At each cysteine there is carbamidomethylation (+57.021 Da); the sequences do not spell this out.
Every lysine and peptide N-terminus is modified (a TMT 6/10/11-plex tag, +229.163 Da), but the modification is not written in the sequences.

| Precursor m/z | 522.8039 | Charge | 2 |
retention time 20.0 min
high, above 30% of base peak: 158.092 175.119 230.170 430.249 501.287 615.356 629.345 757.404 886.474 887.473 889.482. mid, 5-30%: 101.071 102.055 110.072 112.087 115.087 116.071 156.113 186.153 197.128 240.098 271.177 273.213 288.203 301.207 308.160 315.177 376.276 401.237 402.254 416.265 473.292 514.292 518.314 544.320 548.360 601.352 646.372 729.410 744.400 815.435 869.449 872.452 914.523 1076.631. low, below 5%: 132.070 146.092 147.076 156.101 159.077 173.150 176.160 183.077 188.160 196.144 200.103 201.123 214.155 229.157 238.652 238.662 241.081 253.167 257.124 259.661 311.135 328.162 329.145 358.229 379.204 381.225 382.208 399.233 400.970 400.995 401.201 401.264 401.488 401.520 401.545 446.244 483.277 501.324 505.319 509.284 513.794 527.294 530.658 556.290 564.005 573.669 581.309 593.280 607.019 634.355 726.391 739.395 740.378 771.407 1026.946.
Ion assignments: y1 at 175.119 | y2 at 288.203 | y3 at 416.265 | y4 at 544.320 | y5 at 615.356 | y6 at 744.400 | b1 at 301.207 | b2 at 430.249 | b3 at 501.287 | b4 at 629.345 | b5 at 757.404 | y1-NH3 at 158.092 | y2-NH3 at 271.177 | y3-NH3 at 399.233 | y4-NH3 at 527.294 | y6-H2O at 726.391 | b3-H2O at 483.277 | b5-H2O at 739.395 | b5-NH3 at 740.378 | a1 at 273.213 | a2 at 402.254 | a3 at 473.292 | a4 at 601.352 | a5 at 729.410 | parent-H2O++ at 513.794 | parent-NH3++ at 514.292 | AQ internal at 200.103 | QQ internal at 257.124 | EAQ-H2O internal at 311.135 | AQQ internal at 328.162 | EAQ internal at 329.145 | immonium Q at 101.071 | immonium E at 102.055 | immonium R-NH3 at 112.087 | tag ion at 230.170
Putative peptide: AEAQQLR (secure, 99%)
From protein: Hsp90 co-chaperone Cdc37 (Cdc37, Q63692); Protein's organism: Rattus norvegicus; Measured neutral mass: 1043.593 Da; Order not shown by the fragments: none

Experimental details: The origin of the sample is Rattus norvegicus. Digest: trypsin. MS instrument: Q Exactive | fragmentation: HCD.